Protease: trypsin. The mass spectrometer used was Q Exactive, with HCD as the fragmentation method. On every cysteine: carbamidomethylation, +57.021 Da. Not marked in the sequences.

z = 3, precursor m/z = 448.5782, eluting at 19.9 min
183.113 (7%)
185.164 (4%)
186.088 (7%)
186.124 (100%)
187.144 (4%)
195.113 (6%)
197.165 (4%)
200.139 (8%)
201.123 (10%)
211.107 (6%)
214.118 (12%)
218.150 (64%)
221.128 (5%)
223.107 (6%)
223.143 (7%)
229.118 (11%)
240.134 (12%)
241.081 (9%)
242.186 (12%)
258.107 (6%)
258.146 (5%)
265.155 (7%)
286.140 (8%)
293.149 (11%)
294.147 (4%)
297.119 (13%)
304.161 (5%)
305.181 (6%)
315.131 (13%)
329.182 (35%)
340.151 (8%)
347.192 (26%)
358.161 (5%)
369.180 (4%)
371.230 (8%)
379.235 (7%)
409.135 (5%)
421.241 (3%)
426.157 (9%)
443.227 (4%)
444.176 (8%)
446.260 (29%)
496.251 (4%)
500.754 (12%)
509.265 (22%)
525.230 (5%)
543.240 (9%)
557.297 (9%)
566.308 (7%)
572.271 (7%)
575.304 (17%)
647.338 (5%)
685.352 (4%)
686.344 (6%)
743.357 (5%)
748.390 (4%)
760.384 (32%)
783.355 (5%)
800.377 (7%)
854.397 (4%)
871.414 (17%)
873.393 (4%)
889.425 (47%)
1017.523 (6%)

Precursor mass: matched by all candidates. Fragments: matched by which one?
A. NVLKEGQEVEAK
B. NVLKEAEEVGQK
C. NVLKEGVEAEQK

Choice A (NVLKEGQEVEAK). Matches (b and y ions) = 9 for A, 5 for B and 5 for C.

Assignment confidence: 0.99
Identified fragments: y2 +AK = 218.15 | y3 +E = 347.19 | y4 +V = 446.26 | y5 +E = 575.30 | y7 +GQ = 760.38 | y8 +E = 889.43 | y9 +K = 1017.52 | y9²⁺ = 509.27 | b2 +NV = 214.12 | y2-H2O = 200.14 | y2-NH3 = 201.12 | y3-H2O = 329.18 | y5-H2O = 557.30 | y6-H2O = 685.35 | y7-NH3 = 743.36 | y8-H2O = 871.41 | y9-NH3²⁺ = 500.75 | a2 = 186.12 | GQ internal = 186.09 | EV-H2O internal = 211.11 | EV internal = 229.12 | KE-H2O internal = 240.13 | LK internal = 242.19 | QE internal = 258.11 | KE internal = 258.15 | EGQ-H2O internal = 297.12 | EGQ internal = 315.13 | EVE-H2O internal = 340.15 | EVE internal = 358.16 | LKE internal = 371.23 | KEGQ internal = 443.23 | EGQE internal = 444.18